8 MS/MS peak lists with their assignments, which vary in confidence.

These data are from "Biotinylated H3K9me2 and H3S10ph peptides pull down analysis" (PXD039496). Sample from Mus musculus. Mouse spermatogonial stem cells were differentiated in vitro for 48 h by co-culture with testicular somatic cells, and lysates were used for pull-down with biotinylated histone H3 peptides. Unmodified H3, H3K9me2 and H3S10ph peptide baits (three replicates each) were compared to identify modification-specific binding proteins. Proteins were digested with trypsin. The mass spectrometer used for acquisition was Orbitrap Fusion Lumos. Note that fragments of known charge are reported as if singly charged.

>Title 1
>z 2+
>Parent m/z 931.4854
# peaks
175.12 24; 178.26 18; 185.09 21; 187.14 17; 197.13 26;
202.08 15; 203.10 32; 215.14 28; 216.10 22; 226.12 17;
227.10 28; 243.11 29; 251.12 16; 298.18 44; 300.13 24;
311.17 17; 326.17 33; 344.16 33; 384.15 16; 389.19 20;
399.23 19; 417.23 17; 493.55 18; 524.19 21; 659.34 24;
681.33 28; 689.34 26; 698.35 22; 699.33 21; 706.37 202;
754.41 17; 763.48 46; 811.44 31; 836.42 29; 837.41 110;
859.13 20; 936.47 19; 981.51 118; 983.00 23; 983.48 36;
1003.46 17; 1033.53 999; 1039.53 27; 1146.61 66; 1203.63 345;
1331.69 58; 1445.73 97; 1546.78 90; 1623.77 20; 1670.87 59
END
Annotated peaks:
* 175.12 = y(1) +R
* 706.37 = y(5)
* 837.41 = y(6) +M
* 936.47 = y(7) +V
* 1033.53 = y(8) +P
* 1146.61 = y(9) +L
* 1203.63 = y(10) +G
* 1331.69 = y(11) +Q
* 1445.73 = y(12) +N
* 1546.78 = y(13) +T
* 203.10 = b(2) +TT
* 417.23 = b(4) +IT
* 689.34 = y(5)-NH3
* 185.09 = b(2)-H2O
* 298.18 = b(3)-H2O
* 399.23 = b(4)-H2O
* 698.35 = b(7)-H2O
* 699.33 = b(7)-NH3
* 811.44 = b(8)-H2O
* 187.14 = internal TI-CO
* 197.13 = internal PV
* 215.14 = internal TI
* 216.10 = internal TN
* 243.11 = internal NQ
* 300.13 = internal NQG
* 344.16 = internal TNQ
Proposed peptide: TTITNQGLPVMPTFWR, probability 99%
Monoisotopic mass: 1860.9556 Da
Source protein: Myb-binding protein 1A (Mybbp1a, Q7TPV4)
Protein positions: 376-391
Measured neutral mass: 1860.956 Da
Residues whose order the peaks leave open: P12-W15

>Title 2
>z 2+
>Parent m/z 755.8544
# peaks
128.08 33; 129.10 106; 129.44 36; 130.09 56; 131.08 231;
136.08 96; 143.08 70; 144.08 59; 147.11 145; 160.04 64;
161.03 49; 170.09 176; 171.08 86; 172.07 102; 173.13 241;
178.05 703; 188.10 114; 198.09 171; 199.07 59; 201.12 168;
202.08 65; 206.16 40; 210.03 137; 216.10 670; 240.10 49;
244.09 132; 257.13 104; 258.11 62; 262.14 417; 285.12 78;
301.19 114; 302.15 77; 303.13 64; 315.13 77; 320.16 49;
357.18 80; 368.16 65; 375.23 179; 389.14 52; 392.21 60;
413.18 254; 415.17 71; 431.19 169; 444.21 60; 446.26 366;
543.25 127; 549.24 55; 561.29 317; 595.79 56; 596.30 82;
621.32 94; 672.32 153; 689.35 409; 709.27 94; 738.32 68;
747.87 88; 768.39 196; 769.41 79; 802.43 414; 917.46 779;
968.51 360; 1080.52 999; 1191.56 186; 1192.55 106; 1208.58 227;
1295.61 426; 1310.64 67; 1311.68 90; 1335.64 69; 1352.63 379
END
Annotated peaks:
* 147.11 = y(1) +K
* 262.14 = y(2) +D
* 375.23 = y(3) +I
* 446.26 = y(4) +A
* 561.29 = y(5) +D
* 689.35 = y(6) +Q
* 802.43 = y(7) +I
* 917.46 = y(8) +D
* 1080.52 = y(9) +Y
* 1208.58 = y(10) +Q
* 1295.61 = y(11) +S
* 1352.63 = y(12) +G
* 216.10 = b(2) +(cam)-TG
* 303.13 = b(3) +S
* 431.19 = b(4) +Q
* 709.27 = b(6) +YD
* 129.10 = y(1)-H2O
* 130.09 = y(1)-NH3
* 672.32 = y(6)-NH3
* 1191.56 = y(10)-NH3
* 595.79 = y(10)-H2O(2+)
* 198.09 = b(2)-H2O
* 285.12 = b(3)-H2O
* 413.18 = b(4)-H2O
* 131.08 = a(1)
* 188.10 = a(2)
* 244.09 = internal QD
* 315.13 = internal QDA
* 357.18 = internal DIQ
* 136.08 = imm(Y)
Proposed peptide: (cam)-TGSQYDIQDAIDK, probability 80%
Measured neutral mass: 1509.694 Da

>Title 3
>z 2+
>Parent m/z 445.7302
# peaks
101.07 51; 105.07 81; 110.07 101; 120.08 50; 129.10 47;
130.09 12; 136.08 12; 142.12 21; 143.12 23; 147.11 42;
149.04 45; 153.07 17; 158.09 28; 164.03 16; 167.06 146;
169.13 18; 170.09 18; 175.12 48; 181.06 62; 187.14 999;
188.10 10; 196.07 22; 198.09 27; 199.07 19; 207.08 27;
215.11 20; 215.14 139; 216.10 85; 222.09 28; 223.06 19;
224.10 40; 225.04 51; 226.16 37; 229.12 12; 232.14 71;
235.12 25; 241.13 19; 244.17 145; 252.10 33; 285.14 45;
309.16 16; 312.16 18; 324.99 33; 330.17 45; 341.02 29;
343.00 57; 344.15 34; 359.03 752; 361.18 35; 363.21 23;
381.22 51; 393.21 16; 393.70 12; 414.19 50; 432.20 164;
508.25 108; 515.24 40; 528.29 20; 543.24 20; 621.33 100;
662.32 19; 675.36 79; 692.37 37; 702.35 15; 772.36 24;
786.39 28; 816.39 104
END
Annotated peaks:
* 147.11 = y(1) +K
* 244.17 = y(2) +P
* 381.22 = y(3) +H
* 528.29 = y(4) +F
* 675.36 = y(5) +F
* 216.10 = b(2) +SQ
* 129.10 = y(1)-H2O
* 130.09 = y(1)-NH3
* 226.16 = y(2)-H2O
* 363.21 = y(3)-H2O
* 786.39 = y(6)-NH3
* 393.70 = y(6)-NH3(2+)
* 198.09 = b(2)-H2O
* 199.07 = b(2)-NH3
* 188.10 = a(2)
* 101.07 = imm(Q)
* 110.07 = imm(H)
* 120.08 = imm(F)
Proposed peptide: SQFFHPK, probability 90%
Monoisotopic mass: 889.4446 Da
Source protein: Ribosomal RNA-processing protein 7 homolog A (Rrp7a, Q9D1C9)
Protein positions: 105-111
Measured neutral mass: 889.446 Da
Residues whose order the peaks leave open: S1-Q2

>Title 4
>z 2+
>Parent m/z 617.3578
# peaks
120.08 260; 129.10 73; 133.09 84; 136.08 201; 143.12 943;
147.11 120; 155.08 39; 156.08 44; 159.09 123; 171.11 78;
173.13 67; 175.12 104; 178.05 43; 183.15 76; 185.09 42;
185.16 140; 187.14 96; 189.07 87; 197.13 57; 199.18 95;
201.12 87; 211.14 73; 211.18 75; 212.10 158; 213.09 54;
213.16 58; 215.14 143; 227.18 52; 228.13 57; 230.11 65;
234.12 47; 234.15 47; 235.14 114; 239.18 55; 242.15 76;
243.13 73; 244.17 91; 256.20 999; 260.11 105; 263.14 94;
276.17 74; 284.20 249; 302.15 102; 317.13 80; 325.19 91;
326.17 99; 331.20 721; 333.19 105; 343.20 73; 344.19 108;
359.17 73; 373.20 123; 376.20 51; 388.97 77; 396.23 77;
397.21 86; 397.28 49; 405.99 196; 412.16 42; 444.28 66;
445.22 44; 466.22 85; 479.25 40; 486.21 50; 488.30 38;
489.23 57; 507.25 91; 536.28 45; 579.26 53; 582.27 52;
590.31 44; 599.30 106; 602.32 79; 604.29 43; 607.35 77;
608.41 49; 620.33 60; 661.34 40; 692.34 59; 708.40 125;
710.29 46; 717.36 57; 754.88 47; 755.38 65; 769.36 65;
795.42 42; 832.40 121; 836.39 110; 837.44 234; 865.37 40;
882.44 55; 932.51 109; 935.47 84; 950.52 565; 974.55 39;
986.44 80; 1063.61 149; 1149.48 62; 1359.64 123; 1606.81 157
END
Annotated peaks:
* 147.11 = y(1) +K
* 234.15 = y(2) +S
* 331.20 = y(3) +P
* 444.28 = y(4) +L
* 607.35 = y(5) +Y
* 708.40 = y(6) +T
* 837.44 = y(7) +E
* 950.52 = y(8) +L
* 1063.61 = y(9) +L
* 171.11 = b(1) +(cam)-L
* 284.20 = b(2) +L
* 397.28 = b(3) +L
* 129.10 = y(1)-H2O
* 590.31 = y(5)-NH3
* 932.51 = y(8)-H2O
* 143.12 = a(1)
* 256.20 = a(2)
* 183.15 = internal LP-CO
* 185.09 = internal PS
* 199.18 = internal LL-CO
* 211.14 = internal LP
* 215.14 = internal LE-CO
* 227.18 = internal LL
* 243.13 = internal LE
* 507.25 = internal LETY
* 136.08 = imm(Y)
Proposed peptide: (cam)-LLLETYLPSK, probability 80%
Measured neutral mass: 1232.701 Da

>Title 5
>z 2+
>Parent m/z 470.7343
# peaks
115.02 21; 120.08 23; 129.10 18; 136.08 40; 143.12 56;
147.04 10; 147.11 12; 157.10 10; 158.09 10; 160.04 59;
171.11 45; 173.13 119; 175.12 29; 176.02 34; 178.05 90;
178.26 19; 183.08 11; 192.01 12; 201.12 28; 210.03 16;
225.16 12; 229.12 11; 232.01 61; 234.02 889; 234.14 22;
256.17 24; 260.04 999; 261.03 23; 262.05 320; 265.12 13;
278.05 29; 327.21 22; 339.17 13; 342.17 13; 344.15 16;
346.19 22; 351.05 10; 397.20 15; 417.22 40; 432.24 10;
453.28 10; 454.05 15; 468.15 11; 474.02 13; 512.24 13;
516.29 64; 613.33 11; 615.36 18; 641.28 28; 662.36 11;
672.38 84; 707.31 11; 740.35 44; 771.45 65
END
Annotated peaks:
* 147.11 = y(1) +K
* 234.14 = y(2) +S
* 397.20 = y(3) +Y
* 512.24 = y(4) +D
* 641.28 = y(5) +E
* 740.35 = y(6) +V
* 201.12 = b(2) +SL
* 129.10 = y(1)-H2O
* 173.13 = a(2)
* 136.08 = imm(Y)
Proposed peptide: SLVEDYSK, probability 90%
Monoisotopic mass: 939.4549 Da
Source protein: DNA mismatch repair protein Msh6 (Msh6, P54276)
Protein positions: 1249-1256
Measured neutral mass: 939.454 Da
Residues whose order the peaks leave open: S1-L2

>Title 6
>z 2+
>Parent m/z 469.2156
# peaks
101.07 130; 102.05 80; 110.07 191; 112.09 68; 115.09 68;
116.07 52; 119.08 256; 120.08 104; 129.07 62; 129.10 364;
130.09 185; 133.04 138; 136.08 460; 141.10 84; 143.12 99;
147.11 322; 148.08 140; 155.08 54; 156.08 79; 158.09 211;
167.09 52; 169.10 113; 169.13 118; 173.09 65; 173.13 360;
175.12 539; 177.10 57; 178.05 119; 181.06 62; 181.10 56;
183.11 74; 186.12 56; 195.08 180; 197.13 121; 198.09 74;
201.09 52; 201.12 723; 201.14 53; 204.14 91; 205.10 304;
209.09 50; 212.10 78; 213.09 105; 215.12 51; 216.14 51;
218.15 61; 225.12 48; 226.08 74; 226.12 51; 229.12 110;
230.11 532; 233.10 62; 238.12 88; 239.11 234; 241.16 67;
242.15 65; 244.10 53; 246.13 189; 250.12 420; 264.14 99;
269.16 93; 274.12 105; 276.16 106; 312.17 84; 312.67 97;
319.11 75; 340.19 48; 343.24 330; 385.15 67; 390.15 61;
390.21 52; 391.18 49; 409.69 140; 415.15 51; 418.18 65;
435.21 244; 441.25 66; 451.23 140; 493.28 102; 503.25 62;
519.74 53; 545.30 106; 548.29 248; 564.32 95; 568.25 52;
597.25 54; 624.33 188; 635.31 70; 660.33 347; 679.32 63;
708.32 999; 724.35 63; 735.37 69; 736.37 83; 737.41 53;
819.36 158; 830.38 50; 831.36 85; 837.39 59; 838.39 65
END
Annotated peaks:
* 175.12 = y(1) +R
* 435.21 = y(3) +ME
* 548.29 = y(4) +I
* 708.32 = y(5) +C(cam)
* 230.11 = b(2) +TQ
* 390.15 = b(3) +C(cam)
* 158.09 = y(1)-NH3
* 418.18 = y(3)-NH3
* 819.36 = y(6)-NH3
* 409.69 = y(6)-H2O(2+)
* 212.10 = b(2)-H2O
* 213.09 = b(2)-NH3
* 101.07 = imm(Q)
* 102.05 = imm(E)
* 112.09 = imm(R-NH3)
* 133.04 = imm(C(cam))
Proposed peptide: TQC(cam)IMER, probability 90%
Monoisotopic mass: 936.4157 Da
Source protein: URB2 ribosome biogenesis 2 homolog (S. cerevisiae) (Urb2, E9Q7L1)
Protein positions: 568-574
Measured neutral mass: 936.417 Da
Residues whose order the peaks leave open: T1-Q2, M5-E6

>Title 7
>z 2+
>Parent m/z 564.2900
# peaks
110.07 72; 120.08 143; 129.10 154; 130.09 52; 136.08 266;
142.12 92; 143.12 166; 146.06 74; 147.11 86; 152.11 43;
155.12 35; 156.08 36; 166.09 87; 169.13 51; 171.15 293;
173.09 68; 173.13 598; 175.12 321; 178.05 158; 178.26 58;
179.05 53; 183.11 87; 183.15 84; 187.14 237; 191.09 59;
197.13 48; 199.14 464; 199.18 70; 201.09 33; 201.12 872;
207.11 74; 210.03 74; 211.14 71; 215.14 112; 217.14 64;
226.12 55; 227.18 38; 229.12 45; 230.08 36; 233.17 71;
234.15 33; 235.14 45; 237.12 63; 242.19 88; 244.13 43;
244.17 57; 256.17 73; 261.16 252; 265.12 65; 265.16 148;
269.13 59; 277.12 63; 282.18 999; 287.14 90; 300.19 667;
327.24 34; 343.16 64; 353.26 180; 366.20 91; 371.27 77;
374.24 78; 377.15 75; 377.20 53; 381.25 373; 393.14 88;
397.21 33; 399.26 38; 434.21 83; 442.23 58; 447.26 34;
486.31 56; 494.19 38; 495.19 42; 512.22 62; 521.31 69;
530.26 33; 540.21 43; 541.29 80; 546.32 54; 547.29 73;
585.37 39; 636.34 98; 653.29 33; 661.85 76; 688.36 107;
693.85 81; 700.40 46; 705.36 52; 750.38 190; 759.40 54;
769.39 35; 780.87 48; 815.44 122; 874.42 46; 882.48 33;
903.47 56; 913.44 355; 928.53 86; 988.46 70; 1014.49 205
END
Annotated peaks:
* 147.11 = y(1) +K
* 261.16 = y(2) +N
* 374.24 = y(3) +I
* 521.31 = y(4) +F
* 636.34 = y(5) +D
* 750.38 = y(6) +N
* 913.44 = y(7) +Y
* 1014.49 = y(8) +T
* 215.14 = b(2) +LT
* 129.10 = y(1)-H2O
* 130.09 = y(1)-NH3
* 244.13 = y(2)-NH3
* 197.13 = b(2)-H2O
* 187.14 = a(2)
* 120.08 = imm(F)
* 136.08 = imm(Y)
Proposed peptide: LTYNDFINK, probability 99%
Monoisotopic mass: 1126.5659 Da
Measured neutral mass: 1126.565 Da
Residues whose order the peaks leave open: none

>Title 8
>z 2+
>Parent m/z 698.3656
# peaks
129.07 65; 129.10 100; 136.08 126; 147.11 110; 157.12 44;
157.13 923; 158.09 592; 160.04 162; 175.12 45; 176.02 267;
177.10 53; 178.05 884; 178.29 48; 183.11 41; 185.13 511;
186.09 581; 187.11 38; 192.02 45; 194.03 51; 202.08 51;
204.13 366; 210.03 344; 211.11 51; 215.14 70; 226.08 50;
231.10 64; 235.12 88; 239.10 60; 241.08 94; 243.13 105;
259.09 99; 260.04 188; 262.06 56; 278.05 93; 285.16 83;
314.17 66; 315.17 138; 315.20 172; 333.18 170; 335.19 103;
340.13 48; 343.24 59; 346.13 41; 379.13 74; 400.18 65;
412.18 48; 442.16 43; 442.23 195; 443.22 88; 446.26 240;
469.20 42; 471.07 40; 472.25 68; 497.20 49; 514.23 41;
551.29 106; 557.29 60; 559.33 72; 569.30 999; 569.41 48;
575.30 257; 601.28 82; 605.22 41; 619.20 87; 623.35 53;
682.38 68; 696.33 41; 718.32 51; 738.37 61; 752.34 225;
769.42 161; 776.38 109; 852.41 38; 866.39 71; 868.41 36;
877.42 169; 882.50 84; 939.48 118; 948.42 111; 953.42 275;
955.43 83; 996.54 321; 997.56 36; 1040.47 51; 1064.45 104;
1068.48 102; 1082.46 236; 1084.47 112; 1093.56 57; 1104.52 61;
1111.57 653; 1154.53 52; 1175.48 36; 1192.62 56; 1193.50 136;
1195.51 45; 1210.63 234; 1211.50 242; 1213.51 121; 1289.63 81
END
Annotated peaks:
* 147.11 = y(1) +K
* 335.19 = y(3) +ST
* 472.25 = y(4) +H
* 569.30 = y(5) +P
* 682.38 = y(6) +I
* 769.42 = y(7) +S
* 882.50 = y(8) +L
* 996.54 = y(10) +GG
* 1111.57 = y(11) +D
* 1210.63 = y(12) +V
* 186.09 = b(2) +(cam)-GA
* 285.16 = b(3) +V
* 400.18 = b(4) +D
* 514.23 = b(6) +GG
* 129.10 = y(1)-H2O
* 551.29 = y(5)-H2O
* 1093.56 = y(11)-H2O
* 1192.62 = y(12)-H2O
* 696.33 = b(8)-H2O
* 158.09 = a(2)
* 315.17 = internal GGLS
Proposed peptide: (cam)-GAVDGGLSIPHSTK, probability 65%
Measured neutral mass: 1394.717 Da